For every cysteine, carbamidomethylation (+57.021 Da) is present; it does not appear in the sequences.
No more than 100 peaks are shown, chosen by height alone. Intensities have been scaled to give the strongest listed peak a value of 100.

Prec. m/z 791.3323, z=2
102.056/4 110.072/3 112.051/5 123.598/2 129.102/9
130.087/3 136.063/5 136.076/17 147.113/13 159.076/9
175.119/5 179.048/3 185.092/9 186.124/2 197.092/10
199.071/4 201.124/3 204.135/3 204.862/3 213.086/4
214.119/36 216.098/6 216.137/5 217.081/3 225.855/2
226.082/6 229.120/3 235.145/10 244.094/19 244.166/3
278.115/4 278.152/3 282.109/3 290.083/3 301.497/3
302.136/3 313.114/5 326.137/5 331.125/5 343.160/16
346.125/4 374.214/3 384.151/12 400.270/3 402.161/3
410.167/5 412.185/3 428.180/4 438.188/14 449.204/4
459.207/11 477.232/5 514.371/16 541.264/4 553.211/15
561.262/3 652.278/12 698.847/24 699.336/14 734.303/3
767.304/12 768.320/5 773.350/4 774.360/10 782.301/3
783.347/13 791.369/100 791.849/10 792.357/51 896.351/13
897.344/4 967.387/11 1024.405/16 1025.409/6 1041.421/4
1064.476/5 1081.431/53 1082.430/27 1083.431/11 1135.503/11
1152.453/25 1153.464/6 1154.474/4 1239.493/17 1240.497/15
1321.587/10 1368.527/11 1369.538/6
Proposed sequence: VNESAGGAEDVDCMK, confident, 99%
Mods: only the fixed ones
Formula: C61H100N18O27S2
Calculated mass: 1580.6447 Da
Share of listed intensity explained: 49%
Cleavages seen: 13 of 14
Protein: Zinc finger protein 831 (ZNF831, A0A8V0YV03)
Organism: Gallus gallus
Measured neutral mass: 1580.650 Da
Annotated peaks:
m/z 1081.43: y10
m/z 214.12: b2
m/z 1082.43: y10 M+1
m/z 1152.45: y11
m/z 244.09: internal NE
m/z 1239.49: y12
m/z 1024.41: y9
m/z 343.16: b3
m/z 1240.50: y12 M+1
m/z 553.21: y4
m/z 438.19: y3
m/z 896.35: y7
m/z 147.11: y1
m/z 652.28: y5
m/z 767.30: y6
m/z 1083.43: y10 M+2
m/z 967.39: y8
m/z 1368.53: y13
m/z 197.09: b2-17
m/z 159.08: internal SA
m/z 129.10: y1-18
m/z 1369.54: y13 M+1
m/z 226.08: internal NE-18
m/z 1153.46: y11 M+1
m/z 1025.41: y9 M+1
m/z 216.10: internal SAG
m/z 313.11: internal NES-18
m/z 331.13: internal NES
m/z 326.14: b3-17
m/z 1154.47: y11 M+2
m/z 199.07: internal ES-18
m/z 102.06: Imm-E
m/z 412.19: b4-18
m/z 402.16: internal NESA
m/z 130.09: y1-17
m/z 217.08: internal ES
m/z 278.15: y2
m/z 186.12: a2

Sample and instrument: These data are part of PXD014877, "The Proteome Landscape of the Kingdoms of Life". Recorded for this sample: organism: Gallus gallus; fraction: high-pH fraction 7. The digestion used trypsin. Instrument: Q Exactive (fragmentation by HCD).